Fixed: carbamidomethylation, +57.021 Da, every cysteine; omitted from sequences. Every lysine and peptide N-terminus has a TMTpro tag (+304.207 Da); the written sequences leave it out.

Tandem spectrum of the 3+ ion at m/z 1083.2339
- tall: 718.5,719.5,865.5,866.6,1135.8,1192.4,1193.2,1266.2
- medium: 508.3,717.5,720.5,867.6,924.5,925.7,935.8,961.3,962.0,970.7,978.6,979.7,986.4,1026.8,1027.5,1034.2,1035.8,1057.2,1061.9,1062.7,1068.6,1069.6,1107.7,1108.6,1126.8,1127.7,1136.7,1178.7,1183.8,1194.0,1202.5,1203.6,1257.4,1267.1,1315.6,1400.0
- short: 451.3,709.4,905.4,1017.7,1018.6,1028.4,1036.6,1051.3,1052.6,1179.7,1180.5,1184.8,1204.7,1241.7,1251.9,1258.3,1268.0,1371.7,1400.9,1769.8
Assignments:
* 451.3 = y1
* 508.3 = y2
* 718.5 = y4
* 865.5 = y5
* 978.6 = y6
* 1107.7 = y7
* 1178.7 = y8
* 709.4 = b3
* 924.5 = b5
* 1068.6 = b7
* 1135.8 = b18^2+
* 1192.4 = b19^2+
* 1026.8 = b16-H2O^2+
* 1126.8 = b18-H2O^2+
* 719.5 = y4 13C
* 866.6 = y5 13C
* 925.7 = b5 13C
* 1069.6 = b7 13C
* 1179.7 = y8 13C
Candidate peptides:
* EQFSQGSPSNCLETSLAEIFPLGK, 90%
Modifications: only the fixed ones | Elemental formula: C131[13C]14H229N31[15N]4O46S | Matched intensity: 51% | Cleavages seen: 10 of 23 | Protein match: Fructose-2,6-bisphosphatase TIGAR (TIGAR, Q9NQ88) | Taxon: Homo sapiens | Residues the ladder does not order: E1-F3, S4-Q5, G6-S7, P8-L16, P21-L22

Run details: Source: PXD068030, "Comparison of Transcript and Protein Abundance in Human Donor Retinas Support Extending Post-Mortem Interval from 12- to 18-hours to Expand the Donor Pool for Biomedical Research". The sample analysed here came from Homo sapiens. Experimental condition: material: retina (macular punch inferior to fovea); mixed in multiplex: post-mortem interval 12 h and 18 h, 7 donors; fraction: high pH fraction 30% acetonitrile. Enzyme used for proteolysis: trypsin. Run on Orbitrap Eclipse, fragmented with CID. Fragment masses are of low resolution, good to about 0.5 m/z.